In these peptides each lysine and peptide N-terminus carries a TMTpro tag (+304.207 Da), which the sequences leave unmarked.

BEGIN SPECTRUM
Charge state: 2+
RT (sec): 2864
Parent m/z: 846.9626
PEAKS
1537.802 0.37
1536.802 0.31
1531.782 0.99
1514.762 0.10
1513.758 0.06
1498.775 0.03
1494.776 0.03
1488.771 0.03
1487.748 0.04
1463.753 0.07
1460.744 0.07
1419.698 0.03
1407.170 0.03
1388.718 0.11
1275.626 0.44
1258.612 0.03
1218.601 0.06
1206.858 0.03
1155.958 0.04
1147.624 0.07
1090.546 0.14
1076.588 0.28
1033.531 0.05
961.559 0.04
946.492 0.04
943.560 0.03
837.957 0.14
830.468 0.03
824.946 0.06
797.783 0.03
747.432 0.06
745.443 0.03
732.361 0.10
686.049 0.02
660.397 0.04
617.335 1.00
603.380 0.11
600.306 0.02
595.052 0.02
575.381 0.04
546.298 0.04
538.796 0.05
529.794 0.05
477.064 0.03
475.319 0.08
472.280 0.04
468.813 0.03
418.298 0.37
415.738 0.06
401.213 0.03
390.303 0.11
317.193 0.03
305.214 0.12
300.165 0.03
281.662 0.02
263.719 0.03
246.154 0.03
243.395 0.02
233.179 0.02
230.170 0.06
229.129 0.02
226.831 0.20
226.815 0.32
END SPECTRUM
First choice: LGQGSTLDAQTAAR
Posterior probability: 0.99
Modified residues: only the fixed ones
Chemical formula: C64[13C]7H122N20[15N]2O25
Mass error: -1.2 ppm
Cleavages seen: 10 of 13
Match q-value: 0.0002
Matched peaks: y2 246.154, y3 317.193, y5 546.298, y6 617.335, y7 732.361, y9 946.492, y10 1033.531, y11 1090.546, y12 1218.601, y13 1275.626, b1 418.298, b2 475.319, b3 603.380, b4 660.397, b5 747.432, b7 961.559, b8 1076.588, b9 1147.624, y2-NH3 229.129, y3-NH3 300.165, y4-NH3 401.213, y6-NH3 600.306, b6-H2O 830.468, a1 390.303, a3 575.381, precursor-H2O++ 837.957, tag ion 305.214

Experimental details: Digest: trypsin. Acquired on Orbitrap Fusion Lumos.